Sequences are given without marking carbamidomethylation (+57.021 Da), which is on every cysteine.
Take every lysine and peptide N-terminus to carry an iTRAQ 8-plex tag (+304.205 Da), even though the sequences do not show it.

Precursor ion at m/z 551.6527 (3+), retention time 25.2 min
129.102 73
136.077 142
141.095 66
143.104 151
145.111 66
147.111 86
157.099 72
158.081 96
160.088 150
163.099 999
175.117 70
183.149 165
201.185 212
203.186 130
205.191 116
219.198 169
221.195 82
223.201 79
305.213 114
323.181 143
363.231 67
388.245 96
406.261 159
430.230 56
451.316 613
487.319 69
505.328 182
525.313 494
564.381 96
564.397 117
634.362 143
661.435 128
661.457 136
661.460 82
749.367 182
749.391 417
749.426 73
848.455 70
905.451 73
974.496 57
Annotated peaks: y_1 451.316; y_2 564.397; y_3 661.457; b_1 406.261; b_2 505.328; b_3 634.362; b_4 749.391; b_5 848.455; b_2-H2O 487.319; b_7-H2O 974.496; cleaved tag 305.213
Call: TVEDVGSPLK
Match probability: 0.90
Precursor error: -14.7 ppm; Share of listed intensity explained: 32%; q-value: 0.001; Source protein: Integrin subunit alpha 3 (ITGA3, A0ABI7Z194); Taxon: Felis catus; Neutral mass: 1651.936 Da; Order taken from the database: G6-S7

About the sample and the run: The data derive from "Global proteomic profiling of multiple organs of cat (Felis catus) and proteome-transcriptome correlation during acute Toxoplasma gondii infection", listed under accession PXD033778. This one is from Felis catus. Proteins were proteolysed with trypsin. Acquired on TripleTOF 5600.